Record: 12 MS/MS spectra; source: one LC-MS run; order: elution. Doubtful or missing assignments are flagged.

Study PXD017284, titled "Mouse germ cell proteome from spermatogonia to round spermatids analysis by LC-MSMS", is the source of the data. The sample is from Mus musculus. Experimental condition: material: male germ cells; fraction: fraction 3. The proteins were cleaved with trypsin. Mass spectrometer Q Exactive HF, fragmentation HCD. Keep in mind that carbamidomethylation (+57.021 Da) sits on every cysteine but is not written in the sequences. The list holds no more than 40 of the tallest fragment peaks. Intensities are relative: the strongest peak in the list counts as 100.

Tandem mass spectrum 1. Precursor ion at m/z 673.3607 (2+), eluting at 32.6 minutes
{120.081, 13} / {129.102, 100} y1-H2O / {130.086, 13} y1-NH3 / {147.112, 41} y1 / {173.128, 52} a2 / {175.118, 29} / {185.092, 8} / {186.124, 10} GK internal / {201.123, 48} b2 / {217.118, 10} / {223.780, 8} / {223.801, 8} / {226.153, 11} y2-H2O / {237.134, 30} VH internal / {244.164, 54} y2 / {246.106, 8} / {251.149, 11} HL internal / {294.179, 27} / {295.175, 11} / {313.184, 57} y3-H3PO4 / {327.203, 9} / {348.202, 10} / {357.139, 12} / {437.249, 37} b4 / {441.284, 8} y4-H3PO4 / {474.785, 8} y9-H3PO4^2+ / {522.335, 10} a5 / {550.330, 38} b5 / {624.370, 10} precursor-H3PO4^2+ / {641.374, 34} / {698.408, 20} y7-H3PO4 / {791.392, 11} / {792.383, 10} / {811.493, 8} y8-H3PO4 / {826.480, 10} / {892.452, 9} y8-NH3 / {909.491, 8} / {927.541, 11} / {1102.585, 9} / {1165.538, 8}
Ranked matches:
- TVVHLLSGKS[+79.9663]PK [moderate]
- TVVHLLS[+79.9663]GKSPK [very low]
Localization is not certain.

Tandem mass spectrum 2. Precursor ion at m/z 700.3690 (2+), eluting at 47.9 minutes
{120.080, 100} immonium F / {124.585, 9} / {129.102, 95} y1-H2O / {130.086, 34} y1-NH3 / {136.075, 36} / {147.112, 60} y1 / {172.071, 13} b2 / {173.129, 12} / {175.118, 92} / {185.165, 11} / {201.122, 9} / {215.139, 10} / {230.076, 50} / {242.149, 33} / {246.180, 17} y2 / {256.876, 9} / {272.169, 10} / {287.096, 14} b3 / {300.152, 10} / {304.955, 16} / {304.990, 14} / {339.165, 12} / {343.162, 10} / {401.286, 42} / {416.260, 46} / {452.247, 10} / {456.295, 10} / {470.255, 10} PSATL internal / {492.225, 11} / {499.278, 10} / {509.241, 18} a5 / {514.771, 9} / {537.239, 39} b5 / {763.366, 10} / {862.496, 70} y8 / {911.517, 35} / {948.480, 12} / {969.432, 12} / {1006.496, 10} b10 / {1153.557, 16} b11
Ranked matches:
- NGDLHPSATLFVK with an M+1 precursor [very high]
Modified residues: none
Intensity explained: 47%
Order not shown by the fragments: N1-G2, L4-H5, P6-L10

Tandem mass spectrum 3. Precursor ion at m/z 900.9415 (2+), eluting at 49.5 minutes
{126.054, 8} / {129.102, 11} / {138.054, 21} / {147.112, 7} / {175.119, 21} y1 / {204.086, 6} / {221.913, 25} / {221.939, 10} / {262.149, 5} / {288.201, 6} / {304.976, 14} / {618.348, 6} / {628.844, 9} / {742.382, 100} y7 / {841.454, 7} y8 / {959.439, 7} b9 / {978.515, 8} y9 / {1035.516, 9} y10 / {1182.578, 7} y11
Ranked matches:
- VQGADFFGHVPPSASQR with an M+1 precursor [high]
Modified residues: none
Intensity explained: 55%
Order not shown by the fragments: V1-F6, P11-Q16

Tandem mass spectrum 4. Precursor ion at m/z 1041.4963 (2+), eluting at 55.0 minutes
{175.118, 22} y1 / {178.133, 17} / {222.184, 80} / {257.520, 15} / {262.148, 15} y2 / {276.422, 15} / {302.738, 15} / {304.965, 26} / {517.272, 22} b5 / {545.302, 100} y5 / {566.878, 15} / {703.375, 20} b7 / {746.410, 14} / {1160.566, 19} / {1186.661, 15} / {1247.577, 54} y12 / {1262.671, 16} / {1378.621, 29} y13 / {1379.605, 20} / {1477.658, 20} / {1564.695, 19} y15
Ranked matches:
- KGSMISVMSSEGNIDSPVSR with an M+1 precursor [high]
Modified residues: none
Intensity explained: 49%
Order not shown by the fragments: K1-I5, S6-V7, S9-D15, S16-V18

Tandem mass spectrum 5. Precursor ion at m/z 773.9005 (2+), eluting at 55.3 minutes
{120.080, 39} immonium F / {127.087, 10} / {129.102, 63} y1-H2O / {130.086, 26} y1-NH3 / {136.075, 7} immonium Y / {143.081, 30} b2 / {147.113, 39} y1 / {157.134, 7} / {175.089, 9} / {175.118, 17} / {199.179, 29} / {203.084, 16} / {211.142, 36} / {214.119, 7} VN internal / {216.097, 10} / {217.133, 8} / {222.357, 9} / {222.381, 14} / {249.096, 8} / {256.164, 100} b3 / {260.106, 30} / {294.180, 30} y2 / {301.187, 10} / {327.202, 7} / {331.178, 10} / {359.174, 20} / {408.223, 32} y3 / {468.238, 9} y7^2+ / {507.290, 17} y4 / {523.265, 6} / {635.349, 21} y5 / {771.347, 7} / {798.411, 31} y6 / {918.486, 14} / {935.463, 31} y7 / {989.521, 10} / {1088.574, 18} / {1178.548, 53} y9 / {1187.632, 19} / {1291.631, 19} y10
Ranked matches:
- AALLN[+0.9840]QHYQVNFK [high]
- AALLNQ[+0.9840]HYQVNFK [very low]
Localization is not certain.
Modified residues: deamidation on N5
Intensity explained: 63%
Order not shown by the fragments: N5-Q6

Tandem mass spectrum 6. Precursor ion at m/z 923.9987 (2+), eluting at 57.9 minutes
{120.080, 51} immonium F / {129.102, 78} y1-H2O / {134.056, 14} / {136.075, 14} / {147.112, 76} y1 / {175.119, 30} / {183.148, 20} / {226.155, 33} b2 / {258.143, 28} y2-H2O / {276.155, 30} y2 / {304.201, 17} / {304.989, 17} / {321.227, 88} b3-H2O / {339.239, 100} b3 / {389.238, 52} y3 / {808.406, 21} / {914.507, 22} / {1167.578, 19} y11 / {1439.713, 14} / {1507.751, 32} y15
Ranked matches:
- KPLPSGVSEAFSGTVIEK with an M+1 precursor [high]
Modified residues: none
Intensity explained: 78%
Order not shown by the fragments: K1-P2, P4-V7, S8-V15

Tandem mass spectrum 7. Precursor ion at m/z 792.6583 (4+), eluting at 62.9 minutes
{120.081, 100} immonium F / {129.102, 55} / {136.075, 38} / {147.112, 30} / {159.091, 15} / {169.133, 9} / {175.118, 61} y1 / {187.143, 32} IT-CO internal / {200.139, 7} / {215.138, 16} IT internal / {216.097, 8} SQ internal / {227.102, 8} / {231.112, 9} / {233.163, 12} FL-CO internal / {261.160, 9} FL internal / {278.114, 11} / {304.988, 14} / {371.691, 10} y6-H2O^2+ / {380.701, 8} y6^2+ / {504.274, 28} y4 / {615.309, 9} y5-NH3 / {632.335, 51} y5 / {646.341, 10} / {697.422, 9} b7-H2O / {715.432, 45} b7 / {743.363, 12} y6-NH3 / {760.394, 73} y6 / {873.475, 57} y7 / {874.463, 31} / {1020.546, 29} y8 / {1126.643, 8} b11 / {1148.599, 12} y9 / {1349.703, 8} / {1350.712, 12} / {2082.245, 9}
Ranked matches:
- KLVSSTVPSNITPHEDPSQQFLQQSLER with an M+2 precursor [high]
Modified residues: none
Intensity explained: 69%
Order not shown by the fragments: K1-V7, P8-I11, T12-Q19, S25-E27

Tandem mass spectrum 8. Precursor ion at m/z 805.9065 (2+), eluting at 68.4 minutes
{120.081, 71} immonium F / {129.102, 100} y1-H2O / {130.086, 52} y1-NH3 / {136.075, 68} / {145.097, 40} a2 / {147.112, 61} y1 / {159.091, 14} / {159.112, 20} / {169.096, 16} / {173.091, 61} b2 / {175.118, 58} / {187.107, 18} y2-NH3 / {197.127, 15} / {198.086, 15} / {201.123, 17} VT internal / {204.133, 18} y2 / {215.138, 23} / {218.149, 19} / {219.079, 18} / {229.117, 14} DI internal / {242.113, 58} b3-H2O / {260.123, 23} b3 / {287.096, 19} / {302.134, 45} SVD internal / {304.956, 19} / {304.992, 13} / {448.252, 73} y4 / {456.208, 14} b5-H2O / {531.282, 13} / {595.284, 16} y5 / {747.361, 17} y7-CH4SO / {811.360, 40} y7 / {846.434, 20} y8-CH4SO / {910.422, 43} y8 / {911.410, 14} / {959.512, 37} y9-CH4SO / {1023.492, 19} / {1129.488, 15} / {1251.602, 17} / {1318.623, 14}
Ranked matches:
- TASVDIIVTDM[+15.9949]PFGK with an M+1 precursor [very high]
Modified residues: oxidation on M11
Intensity explained: 67%
Order not shown by the fragments: T1-A2, V4-I7, T9-D10, P12-F13

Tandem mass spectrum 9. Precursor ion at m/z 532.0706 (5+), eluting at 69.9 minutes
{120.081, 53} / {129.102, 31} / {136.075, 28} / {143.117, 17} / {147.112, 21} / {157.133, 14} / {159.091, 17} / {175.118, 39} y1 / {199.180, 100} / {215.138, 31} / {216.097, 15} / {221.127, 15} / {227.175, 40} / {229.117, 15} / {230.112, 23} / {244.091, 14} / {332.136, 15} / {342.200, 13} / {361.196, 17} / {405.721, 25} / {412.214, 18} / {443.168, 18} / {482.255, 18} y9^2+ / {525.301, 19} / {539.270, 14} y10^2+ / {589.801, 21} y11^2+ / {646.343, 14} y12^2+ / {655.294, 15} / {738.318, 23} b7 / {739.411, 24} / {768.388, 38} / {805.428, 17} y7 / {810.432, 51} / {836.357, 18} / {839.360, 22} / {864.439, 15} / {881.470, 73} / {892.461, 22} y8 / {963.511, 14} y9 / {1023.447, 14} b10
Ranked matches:
- SPHIDMGLDGVEIITNASGSHHVLR with an M+1 precursor [high]
Modified residues: none
Intensity explained: 19%
Order not shown by the fragments: S1-G7, L8-G10, V11-I13, G19-L24

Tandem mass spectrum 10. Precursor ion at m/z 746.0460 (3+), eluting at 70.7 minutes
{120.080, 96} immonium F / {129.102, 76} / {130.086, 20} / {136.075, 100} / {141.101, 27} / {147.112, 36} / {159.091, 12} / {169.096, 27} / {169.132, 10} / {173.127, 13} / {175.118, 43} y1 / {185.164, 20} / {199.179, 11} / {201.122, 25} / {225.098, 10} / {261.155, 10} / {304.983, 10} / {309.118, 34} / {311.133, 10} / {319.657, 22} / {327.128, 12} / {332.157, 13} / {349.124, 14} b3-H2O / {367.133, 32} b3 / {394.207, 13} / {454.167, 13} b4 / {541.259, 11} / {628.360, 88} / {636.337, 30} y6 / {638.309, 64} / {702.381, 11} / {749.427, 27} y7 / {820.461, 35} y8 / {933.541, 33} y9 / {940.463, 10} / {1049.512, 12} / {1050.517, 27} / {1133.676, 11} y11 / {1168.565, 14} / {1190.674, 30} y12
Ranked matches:
- DNHSPEVQHGSLLALGFTVGR with an M+2 precursor [high]
Modified residues: none
Intensity explained: 33%
Order not shown by the fragments: D1-H3, P5-H9, S11-L12, G16-G20

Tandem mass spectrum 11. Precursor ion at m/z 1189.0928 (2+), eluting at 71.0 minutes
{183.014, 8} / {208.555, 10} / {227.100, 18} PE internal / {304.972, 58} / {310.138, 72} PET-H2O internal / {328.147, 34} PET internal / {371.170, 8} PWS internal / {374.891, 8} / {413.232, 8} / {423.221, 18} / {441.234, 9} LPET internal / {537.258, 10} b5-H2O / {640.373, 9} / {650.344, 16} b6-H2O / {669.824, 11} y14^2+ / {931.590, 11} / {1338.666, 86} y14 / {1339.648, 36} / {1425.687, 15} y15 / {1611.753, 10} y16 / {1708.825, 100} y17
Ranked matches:
- NLPETIPWSPPPSVGASGTPESR with an M+1 precursor [low]

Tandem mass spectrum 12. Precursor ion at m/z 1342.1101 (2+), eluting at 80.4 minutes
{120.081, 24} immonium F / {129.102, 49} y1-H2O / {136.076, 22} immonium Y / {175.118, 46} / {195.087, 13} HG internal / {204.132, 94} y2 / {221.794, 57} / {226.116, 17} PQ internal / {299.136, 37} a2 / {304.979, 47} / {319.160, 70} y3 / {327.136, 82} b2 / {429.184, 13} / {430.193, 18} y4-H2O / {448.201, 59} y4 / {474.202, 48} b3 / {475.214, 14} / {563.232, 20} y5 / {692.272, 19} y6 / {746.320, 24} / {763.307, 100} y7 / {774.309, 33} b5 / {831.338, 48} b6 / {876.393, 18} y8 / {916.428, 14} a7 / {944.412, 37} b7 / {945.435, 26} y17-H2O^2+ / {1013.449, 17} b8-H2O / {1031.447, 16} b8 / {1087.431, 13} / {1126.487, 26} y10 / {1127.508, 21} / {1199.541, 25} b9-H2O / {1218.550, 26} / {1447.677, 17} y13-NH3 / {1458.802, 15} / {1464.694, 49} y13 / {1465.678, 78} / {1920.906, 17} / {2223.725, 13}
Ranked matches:
- YYFYHGLSWPQLSYIAEDEDGK with an M+2 precursor [very high]
Modified residues: none
Intensity explained: 72%
Order not shown by the fragments: Y4-H5, P10-L12, S13-Y14, G21-K22